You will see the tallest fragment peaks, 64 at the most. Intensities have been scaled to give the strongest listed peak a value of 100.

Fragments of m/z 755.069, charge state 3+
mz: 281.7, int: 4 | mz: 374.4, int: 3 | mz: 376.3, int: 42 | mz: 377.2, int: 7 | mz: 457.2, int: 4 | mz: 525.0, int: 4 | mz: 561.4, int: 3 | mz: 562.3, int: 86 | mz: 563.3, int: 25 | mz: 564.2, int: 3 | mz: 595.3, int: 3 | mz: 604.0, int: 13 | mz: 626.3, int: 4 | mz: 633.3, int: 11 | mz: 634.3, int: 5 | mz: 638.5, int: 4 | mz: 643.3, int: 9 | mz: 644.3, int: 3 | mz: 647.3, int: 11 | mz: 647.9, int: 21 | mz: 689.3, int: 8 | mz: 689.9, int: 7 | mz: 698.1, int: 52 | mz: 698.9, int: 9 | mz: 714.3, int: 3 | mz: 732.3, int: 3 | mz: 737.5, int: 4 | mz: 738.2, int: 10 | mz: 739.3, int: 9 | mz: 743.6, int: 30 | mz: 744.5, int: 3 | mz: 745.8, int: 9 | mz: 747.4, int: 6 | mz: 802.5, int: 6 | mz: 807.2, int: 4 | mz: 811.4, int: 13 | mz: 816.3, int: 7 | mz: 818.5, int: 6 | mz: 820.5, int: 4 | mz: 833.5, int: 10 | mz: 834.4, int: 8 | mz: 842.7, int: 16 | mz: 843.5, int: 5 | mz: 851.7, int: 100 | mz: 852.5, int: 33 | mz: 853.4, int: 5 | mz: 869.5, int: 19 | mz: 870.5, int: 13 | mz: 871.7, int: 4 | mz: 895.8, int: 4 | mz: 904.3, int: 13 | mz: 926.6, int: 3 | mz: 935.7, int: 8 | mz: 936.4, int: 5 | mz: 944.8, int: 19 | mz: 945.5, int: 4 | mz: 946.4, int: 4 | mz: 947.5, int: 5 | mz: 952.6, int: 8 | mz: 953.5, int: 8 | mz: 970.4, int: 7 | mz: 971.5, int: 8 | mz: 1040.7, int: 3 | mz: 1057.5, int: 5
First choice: INTQWLLTSGTTEANAWK(+229.16)
Assignment confidence: 99%
Modifications: a TMT 6/10/11-plex tag on K18
Monoisotopic mass: 2262.1847 Da
Share of listed intensity explained: 64%
Cleavages seen: 11 of 17
Protein match: Streptavidin (P22629)
Protein positions: 128-145
Order not fixed by the main ion series: I1-Q4, G10-T12
Identified fragments: 376.3 = y1, 377.2 = y1 13C, 457.2 = b4, 562.3 = y2, 563.3 = y2 13C, 604.0 = y9 2+, 626.3 = b5-NH3, 633.3 = y3, 634.3 = y3 13C, 643.3 = b5, 644.3 = b5 13C, 647.3 = y10 2+, 698.1 = y11 2+, 747.4 = y4, 811.4 = y13 2+, 818.5 = y5, 851.7 = b16 2+, 869.5 = b7, 870.5 = b7 13C, 904.3 = y14 2+, 935.7 = b17-H2O 2+, 944.8 = b17 2+, 947.5 = y6, 952.6 = b8-H2O, 970.4 = b8, 1057.5 = b9

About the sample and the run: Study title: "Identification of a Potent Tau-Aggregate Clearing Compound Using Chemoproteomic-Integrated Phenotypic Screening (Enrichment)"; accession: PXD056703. Sample source (organism): Homo sapiens. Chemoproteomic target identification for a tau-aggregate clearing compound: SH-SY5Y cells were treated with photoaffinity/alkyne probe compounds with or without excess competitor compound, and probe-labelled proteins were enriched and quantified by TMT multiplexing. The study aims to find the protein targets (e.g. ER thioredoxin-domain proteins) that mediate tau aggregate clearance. Experimental condition: strain: SH-SY5Y; material: cell lysate; extract: streptavidin enrichment of probe-labelled proteins. Enzyme used for proteolysis: trypsin. Tandem mass spectra were obtained on Orbitrap Fusion Lumos by means of CID fragmentation. Fragment tolerance: 0.5 m/z.